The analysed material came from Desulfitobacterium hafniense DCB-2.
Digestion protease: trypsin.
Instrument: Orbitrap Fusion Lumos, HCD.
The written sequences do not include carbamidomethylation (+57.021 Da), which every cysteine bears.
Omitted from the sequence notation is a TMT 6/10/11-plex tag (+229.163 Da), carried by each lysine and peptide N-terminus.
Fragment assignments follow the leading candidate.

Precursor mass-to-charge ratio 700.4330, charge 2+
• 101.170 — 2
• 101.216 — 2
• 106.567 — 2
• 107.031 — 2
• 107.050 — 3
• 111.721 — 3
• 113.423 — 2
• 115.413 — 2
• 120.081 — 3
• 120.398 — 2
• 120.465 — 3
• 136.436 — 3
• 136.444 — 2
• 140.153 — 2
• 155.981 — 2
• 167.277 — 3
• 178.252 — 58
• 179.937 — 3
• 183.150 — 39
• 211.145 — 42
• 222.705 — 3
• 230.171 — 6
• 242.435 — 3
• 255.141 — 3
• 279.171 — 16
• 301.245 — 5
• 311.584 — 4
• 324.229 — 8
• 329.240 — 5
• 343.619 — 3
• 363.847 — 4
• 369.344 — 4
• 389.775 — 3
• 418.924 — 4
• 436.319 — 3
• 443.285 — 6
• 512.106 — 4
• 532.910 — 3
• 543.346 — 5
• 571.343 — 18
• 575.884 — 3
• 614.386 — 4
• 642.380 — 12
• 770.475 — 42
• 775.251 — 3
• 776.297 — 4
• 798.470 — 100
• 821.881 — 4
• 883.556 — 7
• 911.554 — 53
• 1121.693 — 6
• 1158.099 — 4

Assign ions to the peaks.
b6 at 798.470, b7 at 911.554, a6 at 770.475, IP internal at 211.145, IP-28 internal at 183.150, b3 at 571.343, y2 at 279.171, b4 at 642.380, IPI internal at 324.229, a7 at 883.556, b2 at 443.285, cleaved tag at 230.171, b9 at 1121.693, b1 at 329.240, a1 at 301.245, a3 at 543.346, a4 at 614.386, immonium F at 120.081

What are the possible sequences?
{"VNQAGVIPIIF": "confident"}

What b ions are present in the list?
b1, b2, b3, b4, b6, b7 and b9.

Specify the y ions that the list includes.
y2.